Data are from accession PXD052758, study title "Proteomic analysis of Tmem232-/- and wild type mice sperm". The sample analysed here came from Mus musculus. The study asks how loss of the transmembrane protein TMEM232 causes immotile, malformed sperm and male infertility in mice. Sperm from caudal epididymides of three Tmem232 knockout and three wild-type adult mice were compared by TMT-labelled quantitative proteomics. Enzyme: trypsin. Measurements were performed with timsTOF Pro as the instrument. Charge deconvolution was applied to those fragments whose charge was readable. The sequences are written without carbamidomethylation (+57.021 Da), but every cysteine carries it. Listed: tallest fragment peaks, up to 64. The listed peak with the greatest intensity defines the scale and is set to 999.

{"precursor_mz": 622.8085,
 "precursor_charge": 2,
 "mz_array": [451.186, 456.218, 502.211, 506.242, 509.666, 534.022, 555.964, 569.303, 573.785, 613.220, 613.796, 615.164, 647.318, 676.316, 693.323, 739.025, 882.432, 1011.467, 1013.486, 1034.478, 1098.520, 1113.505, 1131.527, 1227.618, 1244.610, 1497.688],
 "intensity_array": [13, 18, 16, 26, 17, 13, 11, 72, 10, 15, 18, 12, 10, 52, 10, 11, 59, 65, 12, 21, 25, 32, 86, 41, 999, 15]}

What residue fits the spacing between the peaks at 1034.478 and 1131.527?
Observed difference: 97.049. Matching residue: proline (P). Residue mass: 97.053.

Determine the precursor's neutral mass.
That works out to 1243.602 Da: (m/z − 1.00728) × 2.

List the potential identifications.
IPSRDPTDESK, near certain, 99%

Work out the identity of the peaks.
- y6, 676.316
- y9, 1034.478
- y10, 1131.527
- b5, 569.303
- b8, 882.432
- b9, 1011.467
- b9²⁺, 506.242
- b10, 1098.520
- precursor, 1244.610
- internal-PSRD, 456.218